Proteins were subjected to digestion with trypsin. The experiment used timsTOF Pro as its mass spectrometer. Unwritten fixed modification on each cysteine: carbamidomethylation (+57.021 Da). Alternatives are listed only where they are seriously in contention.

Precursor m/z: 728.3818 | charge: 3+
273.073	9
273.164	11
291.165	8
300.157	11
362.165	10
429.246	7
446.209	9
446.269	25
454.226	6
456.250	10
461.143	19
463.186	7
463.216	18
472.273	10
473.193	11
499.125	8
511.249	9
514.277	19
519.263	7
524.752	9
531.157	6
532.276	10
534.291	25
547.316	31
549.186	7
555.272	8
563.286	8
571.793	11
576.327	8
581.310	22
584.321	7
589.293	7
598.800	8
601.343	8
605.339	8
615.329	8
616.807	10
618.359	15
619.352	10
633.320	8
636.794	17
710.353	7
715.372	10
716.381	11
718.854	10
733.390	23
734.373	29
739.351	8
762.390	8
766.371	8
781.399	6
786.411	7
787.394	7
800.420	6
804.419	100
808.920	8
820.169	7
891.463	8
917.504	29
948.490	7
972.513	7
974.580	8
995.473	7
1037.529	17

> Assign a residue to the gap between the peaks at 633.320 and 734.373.
Delta = 101.053; match: threonine (T) (residue mass 101.048).

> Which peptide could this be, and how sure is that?
SLAPYTTVFGTQLADATATVR, 99%

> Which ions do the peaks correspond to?
300.157 (LAD internal); 429.246 (y4-NH3); 446.269 (y4); 463.216 (PYTT internal); 514.277 (y10-H2O++); 532.276 (b5); 547.316 (y5); 618.359 (y6); 633.320 (b6); 715.372 (y7-H2O); 716.381 (y14-H2O++); 733.390 (y7); 734.373 (b7); 786.411 (y8-H2O); 787.394 (y8-NH3); 804.419 (y8); 917.504 (y9); 1037.529 (b10)

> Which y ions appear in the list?
y4, y5, y6, y7, y8 and y9.

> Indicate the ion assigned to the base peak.
The signal at m/z 804.419 is annotated y8: the last 8 residues (ADATATVR), charge 1+.